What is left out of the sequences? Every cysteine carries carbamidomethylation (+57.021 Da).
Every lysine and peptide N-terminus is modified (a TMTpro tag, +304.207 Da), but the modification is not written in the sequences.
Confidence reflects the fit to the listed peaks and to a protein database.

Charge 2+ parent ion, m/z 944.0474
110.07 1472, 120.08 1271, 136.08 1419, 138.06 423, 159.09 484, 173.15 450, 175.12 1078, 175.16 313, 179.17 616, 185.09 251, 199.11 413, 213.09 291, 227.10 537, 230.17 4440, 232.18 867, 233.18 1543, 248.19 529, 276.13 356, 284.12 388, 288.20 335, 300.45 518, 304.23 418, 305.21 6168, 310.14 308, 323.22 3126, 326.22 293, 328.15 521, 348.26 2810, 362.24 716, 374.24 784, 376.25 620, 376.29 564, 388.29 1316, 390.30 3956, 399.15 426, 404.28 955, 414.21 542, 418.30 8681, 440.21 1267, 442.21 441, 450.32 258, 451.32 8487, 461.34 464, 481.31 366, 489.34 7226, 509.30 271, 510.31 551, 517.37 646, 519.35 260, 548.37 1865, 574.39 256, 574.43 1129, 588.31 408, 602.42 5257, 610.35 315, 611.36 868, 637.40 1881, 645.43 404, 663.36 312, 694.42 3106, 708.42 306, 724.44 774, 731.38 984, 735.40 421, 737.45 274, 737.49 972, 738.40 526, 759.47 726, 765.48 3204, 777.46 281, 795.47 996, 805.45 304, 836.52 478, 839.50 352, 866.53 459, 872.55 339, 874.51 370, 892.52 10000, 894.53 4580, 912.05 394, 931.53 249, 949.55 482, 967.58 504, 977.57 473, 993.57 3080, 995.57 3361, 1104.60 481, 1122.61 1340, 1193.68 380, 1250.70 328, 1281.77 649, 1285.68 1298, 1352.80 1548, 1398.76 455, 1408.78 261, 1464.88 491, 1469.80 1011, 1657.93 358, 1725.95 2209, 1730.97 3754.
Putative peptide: IALYETPTGWK
Est. probability: 0.99
Mods: only the fixed ones
Elemental formula: C77[13C]14H141N15[15N]4O23
Monoisotopic mass: 1886.0799 Da
Error: +0.2 ppm
Share of listed intensity explained: 62%
Backbone bonds with an ion: 10 of 10
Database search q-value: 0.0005
Protein's organism: Homo sapiens
What each peak is:
m/z 136.08: imm. Y
m/z 159.09: imm. W
m/z 199.11: int(TP)
m/z 305.21: intact tag
m/z 310.14: int(ETP-H2O)
m/z 328.15: int(ETP)
m/z 390.30: a1
m/z 418.30: b1
m/z 442.21: int(PTGW)
m/z 451.32: y1
m/z 461.34: a2
m/z 489.34: b2
m/z 574.43: a3
m/z 602.42: b3
m/z 637.40: y2
m/z 694.42: y3
m/z 735.40: y10++
m/z 737.49: a4
m/z 765.48: b4
m/z 777.46: y4-H2O
m/z 795.47: y4
m/z 866.53: a5
m/z 874.51: y5-H2O
m/z 892.52: y5
m/z 894.53: b5
m/z 967.58: a6
m/z 977.57: b6-H2O
m/z 993.57: y6
m/z 995.57: b6
m/z 1104.60: y7-H2O
m/z 1122.61: y7
m/z 1193.68: b8
m/z 1250.70: b9
m/z 1285.68: y8
m/z 1398.76: y9
m/z 1469.80: y10

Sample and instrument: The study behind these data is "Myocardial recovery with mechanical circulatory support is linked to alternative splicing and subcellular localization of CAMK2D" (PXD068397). Sampled organism(s): Homo sapiens. The enzyme used for digestion was trypsin. Note that the instrument was Q Exactive HF-X. Fragment m/z values are singly charged equivalents where a charge could be assigned, and as recorded otherwise.